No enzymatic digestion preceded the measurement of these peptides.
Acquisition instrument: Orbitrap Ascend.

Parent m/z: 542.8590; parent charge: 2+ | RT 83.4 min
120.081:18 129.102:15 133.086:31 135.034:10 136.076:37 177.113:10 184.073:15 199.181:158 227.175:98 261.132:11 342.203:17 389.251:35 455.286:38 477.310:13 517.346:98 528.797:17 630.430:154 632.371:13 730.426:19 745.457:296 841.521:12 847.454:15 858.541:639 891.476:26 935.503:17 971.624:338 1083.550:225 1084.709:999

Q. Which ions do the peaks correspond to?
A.
389.251,y3 +TRL
517.346,y4 +K
630.430,y5 +I
745.457,y6 +D
858.541,y7 +L
971.624,y8 +L
227.175,b2 +IL
455.286,b4 +LD
477.310,b8^2
841.521,y7-NH3
199.181,a2
1084.709,prec
342.203,internal LLD

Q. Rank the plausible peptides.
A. ILLDIKTRL 99%

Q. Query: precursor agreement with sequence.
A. With a calculated m/z of 542.8581, the error comes to +1.7 ppm.